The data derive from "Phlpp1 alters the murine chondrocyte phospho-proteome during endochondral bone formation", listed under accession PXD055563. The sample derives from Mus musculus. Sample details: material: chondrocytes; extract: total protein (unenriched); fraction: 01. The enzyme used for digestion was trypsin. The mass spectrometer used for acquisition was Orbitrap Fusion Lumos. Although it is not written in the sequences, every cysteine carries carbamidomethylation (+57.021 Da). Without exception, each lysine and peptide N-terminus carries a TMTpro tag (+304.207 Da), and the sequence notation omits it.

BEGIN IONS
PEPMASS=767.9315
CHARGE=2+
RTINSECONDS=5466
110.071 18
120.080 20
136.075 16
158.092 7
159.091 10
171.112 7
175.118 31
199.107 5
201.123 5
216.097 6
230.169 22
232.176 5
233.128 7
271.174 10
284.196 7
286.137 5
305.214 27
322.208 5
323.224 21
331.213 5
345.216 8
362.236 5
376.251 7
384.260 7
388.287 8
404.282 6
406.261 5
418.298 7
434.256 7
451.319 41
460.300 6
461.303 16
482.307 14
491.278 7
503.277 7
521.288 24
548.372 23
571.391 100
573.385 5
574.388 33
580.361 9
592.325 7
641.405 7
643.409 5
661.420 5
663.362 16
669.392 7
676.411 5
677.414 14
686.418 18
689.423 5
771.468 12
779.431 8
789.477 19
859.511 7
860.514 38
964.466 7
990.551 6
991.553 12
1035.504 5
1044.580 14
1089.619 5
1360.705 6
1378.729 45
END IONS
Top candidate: ADTAWN(deam)AVLLR
Probability: 99%
Not ruled out: none
Formula: C63[13C]7H112N16[15N]2O20
Error: +0.6 ppm
Source protein: UDP-glucose 4-epimerase (Gale, Q8R059)
Species: Mus musculus
Precursor neutral mass: 1533.848 Da
Order not fixed by the main ion series: V8-L10
Labelled peaks: 158.092 (y1-NH3), 159.091 (imm(W)), 175.118 (y1), 271.174 (y2-NH3), 284.196 (internal AVL), 286.137 (internal N(deam)AV), 305.214 (cleaved tag), 376.251 (b1), 384.260 (y3-NH3), 491.278 (b2), 571.391 (y5), 592.325 (b3), 663.362 (b4), 669.392 (y6-NH3), 686.418 (y6), 964.466 (b6), 1035.504 (b7), 1044.580 (y9)